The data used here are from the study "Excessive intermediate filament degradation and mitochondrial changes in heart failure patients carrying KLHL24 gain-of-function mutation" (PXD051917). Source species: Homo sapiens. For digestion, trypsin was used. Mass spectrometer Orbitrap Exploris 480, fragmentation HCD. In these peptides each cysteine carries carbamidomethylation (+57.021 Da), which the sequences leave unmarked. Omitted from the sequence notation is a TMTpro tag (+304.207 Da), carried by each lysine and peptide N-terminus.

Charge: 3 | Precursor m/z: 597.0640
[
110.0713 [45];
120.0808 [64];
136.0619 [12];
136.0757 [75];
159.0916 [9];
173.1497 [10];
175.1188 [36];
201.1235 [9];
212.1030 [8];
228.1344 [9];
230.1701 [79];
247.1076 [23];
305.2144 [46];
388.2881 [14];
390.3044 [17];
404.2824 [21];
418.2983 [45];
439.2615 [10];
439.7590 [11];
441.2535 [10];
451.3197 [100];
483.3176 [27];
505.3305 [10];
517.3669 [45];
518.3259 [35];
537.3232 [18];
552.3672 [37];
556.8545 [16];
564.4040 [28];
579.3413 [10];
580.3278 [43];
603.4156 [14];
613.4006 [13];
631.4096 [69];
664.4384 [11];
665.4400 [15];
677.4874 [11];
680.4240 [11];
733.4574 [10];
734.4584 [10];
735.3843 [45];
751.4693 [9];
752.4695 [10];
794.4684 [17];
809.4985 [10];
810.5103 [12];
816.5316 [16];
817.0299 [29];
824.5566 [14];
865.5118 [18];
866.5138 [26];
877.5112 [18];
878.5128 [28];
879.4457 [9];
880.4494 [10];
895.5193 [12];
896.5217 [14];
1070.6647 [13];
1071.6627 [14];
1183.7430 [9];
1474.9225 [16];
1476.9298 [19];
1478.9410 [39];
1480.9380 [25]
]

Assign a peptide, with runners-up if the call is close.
{"LKDFLIK": "confident, 99%"}

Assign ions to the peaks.
* 120.0808 = Imm-F
* 305.2144 = whole tag
* 390.3044 = a1
* 418.2983 = b1
* 451.3197 = y1
* 483.3176 = b3^2+
* 556.8545 = b4^2+
* 564.4040 = y2
* 677.4874 = y3
* 824.5566 = y4

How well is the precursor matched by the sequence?
Against the calculated m/z of 597.0638, the error is +0.4 ppm.

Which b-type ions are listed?
b1, b3 and b4.

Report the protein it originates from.
DNA polymerase subunit gamma-2 (POLG2, Q9UHN1), residues 471 to 477.